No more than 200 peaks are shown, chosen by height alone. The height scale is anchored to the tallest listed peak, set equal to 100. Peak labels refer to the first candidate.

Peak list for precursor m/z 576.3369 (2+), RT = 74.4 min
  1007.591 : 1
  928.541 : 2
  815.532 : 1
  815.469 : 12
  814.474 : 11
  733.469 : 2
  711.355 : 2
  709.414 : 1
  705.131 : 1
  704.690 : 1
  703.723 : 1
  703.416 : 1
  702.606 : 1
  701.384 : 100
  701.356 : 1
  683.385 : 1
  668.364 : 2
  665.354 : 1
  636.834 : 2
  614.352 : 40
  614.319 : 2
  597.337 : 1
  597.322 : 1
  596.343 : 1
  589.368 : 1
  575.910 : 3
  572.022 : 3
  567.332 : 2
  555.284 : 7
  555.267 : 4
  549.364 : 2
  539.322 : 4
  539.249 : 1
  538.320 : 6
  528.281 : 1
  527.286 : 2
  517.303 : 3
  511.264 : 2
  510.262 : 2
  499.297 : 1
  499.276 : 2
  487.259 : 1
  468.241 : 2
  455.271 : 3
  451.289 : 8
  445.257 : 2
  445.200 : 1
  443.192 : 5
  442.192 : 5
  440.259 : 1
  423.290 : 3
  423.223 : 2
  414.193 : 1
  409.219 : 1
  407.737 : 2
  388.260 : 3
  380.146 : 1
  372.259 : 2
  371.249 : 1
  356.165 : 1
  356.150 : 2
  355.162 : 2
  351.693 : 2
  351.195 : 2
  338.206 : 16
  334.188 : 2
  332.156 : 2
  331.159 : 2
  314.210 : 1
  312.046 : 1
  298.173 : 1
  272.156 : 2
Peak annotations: y6 701.384, y5 614.352, b3 338.206, y7 814.474, b4 451.289, b5 538.320, internal-SPEQ 442.192, b5 isotope 539.322, y8-H2O²⁺ 455.271, y3 388.260, y4 517.303, y7²⁺ 407.737, precursor-H2O²⁺ 567.332, y6²⁺ 351.195, internal-PEQ 355.162, y5-H2O 596.343, y5-NH3 597.322, internal-IIS 314.210, y4-H2O 499.297, internal-PEQ isotope 356.165, y6-H2O 683.385
Potential peptides:
1. [-17.0265]-QIIISPEQIK (0.50)
2. [-17.0265]-QILISPEQIK (0.50)
The I/L forms fit the peaks equally well.

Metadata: The sample material stems from Flavobacterium johnsoniae. The sample: medium: CYE medium. Protein digestion was performed with trypsin. Spectra from timsTOF Pro.